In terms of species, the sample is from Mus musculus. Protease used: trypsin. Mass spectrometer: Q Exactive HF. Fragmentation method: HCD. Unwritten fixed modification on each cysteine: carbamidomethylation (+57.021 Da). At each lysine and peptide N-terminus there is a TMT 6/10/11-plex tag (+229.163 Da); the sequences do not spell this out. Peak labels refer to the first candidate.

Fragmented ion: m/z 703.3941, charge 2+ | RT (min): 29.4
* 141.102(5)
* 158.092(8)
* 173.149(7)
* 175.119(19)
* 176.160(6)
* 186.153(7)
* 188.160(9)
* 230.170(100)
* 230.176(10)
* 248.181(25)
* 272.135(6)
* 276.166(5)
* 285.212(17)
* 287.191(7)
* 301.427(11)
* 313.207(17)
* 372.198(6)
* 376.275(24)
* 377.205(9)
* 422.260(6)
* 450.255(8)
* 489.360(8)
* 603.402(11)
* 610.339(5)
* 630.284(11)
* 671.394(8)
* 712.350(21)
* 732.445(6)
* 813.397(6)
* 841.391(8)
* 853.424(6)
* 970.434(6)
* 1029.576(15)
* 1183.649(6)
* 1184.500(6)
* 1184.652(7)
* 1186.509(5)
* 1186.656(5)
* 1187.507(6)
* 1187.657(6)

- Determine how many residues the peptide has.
  Peptide length = 8 residues.

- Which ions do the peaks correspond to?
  {"376.275": "y(1)", "489.360": "y(2)", "603.402": "y(3)", "732.445": "y(4)", "1029.576": "y(7)", "377.205": "b(1)", "610.339": "b(4)-CH4SO", "853.424": "b(6)-CH4SO", "671.394": "precursor-CH4SO(2+)", "230.170": "intact tag"}

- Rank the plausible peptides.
    M(+15.99)PAEENLK (firm, 99%)

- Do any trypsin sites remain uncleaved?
  No site was missed.